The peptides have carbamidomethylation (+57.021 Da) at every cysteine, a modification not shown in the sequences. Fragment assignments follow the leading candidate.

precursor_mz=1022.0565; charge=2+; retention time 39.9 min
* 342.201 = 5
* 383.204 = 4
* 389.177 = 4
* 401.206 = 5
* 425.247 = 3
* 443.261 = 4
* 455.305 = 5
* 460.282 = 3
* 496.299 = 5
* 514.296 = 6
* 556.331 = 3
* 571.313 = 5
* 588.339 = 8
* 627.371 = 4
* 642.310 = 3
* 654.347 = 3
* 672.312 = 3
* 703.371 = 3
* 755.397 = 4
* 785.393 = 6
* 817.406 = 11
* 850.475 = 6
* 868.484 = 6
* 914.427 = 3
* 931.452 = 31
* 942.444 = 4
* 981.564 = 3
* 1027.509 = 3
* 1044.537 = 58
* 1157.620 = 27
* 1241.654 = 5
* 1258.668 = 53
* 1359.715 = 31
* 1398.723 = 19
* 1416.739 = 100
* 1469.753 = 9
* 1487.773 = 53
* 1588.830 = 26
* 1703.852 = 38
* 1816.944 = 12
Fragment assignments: {"460.282": "y4", "588.339": "y5", "703.371": "y6", "817.406": "y7", "931.452": "y8", "1044.537": "y9", "1157.620": "y10", "1258.668": "y11", "1359.715": "y12", "1416.739": "y13", "1487.773": "y14", "1588.830": "y15", "1703.852": "y16", "1816.944": "y17", "556.331": "b5", "627.371": "b6", "571.313": "y5-NH3", "914.427": "y8-NH3", "1027.509": "y9-NH3", "1241.654": "y11-NH3", "1398.723": "y13-H2O", "1469.753": "y14-H2O", "868.484": "b9-H2O", "981.564": "b10-H2O", "342.201": "internal LLD", "401.206": "internal LDTA"}
Top candidate: LLLDTAGTTILNNDQEALK
Confidence: 99%
Modified residues: none; Elemental formula: C88H151N23O32; Calculated mass: 2042.0895 Da; Error: +4.4 ppm; Share of listed intensity explained: 89%; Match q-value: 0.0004; Precursor neutral mass: 2042.098 Da

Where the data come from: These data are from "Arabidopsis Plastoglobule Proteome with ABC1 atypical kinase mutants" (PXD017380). In terms of species, the sample is from Arabidopsis thaliana. The sample: strain: Col-0; time: 2.5 weeks growth; medium: soil, 16 hour photoperiod. Digestion enzyme: trypsin. The spectra were recorded on Q Exactive.